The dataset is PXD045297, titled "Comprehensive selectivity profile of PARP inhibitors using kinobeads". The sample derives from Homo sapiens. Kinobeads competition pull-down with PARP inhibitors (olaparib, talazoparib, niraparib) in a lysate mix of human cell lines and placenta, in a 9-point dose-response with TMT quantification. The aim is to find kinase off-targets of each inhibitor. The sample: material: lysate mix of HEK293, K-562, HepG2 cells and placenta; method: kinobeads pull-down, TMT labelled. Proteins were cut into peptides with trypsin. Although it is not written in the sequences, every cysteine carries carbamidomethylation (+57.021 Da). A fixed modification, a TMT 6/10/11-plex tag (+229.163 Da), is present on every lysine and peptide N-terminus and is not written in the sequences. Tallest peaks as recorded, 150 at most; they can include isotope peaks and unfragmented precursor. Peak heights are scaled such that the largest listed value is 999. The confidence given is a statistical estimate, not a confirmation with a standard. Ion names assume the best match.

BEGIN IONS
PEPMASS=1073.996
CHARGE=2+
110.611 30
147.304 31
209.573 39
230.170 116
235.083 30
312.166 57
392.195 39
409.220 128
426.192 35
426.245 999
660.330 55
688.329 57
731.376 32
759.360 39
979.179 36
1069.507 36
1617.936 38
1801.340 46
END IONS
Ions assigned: y4 (426.245) | b5 (688.329) | b6 (759.360) | y3-NH3 (312.166) | y4-NH3 (409.220) | a5 (660.330) | a6 (731.376) | intact tag (230.170)
ID: PGGSCAPCGGDLTFDPGPR
Certainty: tentative, 60%
Precursor neutral mass: 2145.977 Da